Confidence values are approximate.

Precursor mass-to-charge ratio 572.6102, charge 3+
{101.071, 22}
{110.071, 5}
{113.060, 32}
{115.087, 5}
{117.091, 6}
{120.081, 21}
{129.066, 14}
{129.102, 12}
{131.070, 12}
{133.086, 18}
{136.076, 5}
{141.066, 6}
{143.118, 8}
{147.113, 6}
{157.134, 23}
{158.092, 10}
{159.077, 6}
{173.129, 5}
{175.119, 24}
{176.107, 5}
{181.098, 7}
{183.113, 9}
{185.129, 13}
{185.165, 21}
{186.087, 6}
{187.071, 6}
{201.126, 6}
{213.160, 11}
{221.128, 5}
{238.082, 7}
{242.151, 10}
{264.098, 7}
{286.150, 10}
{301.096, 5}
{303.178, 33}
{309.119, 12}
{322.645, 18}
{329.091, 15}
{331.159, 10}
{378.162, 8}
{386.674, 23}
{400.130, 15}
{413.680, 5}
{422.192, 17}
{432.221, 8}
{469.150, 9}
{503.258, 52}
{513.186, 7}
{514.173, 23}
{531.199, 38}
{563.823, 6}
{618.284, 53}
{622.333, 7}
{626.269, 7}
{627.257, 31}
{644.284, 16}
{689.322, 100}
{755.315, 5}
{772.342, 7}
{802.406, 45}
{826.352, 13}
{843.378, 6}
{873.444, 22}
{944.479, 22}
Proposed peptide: [Carbamidomethyl]-QC[Carbamidomethyl]ANLQAAIADAEQR
Reliability: 65%
Alternative assignments: -
Measured neutral mass: 1714.809 Da
Fragment ions: 101.071: immonium Q, 157.134: AI-CO internal, 158.092: a1, 159.077: AD-CO internal, 175.119: y1, 185.129: AI internal, 186.087: b1, 187.071: AD internal, 242.151: LQ internal, 286.150: y2-NH3, 303.178: y2, 329.091: b2-NH3, 400.130: b3-NH3, 432.221: y3, 503.258: y4, 513.186: b4-H2O, 514.173: b4-NH3, 531.199: b4, 618.284: y5, 626.269: b5-H2O, 627.257: b5-NH3, 644.284: b5, 689.322: y6, 755.315: b6-NH3, 772.342: b6, 802.406: y7, 826.352: b7-NH3, 843.378: b7, 873.444: y8, 944.479: y9

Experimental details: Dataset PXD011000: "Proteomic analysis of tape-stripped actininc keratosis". The sample material stems from Homo sapiens. Recorded for this sample: material: skin stratum corneum (tape strip); clinical group: actinic keratosis lesion. Digestion of the proteins employed trypsin. The measurements used Q Exactive as the mass spectrometer and HCD for fragmentation.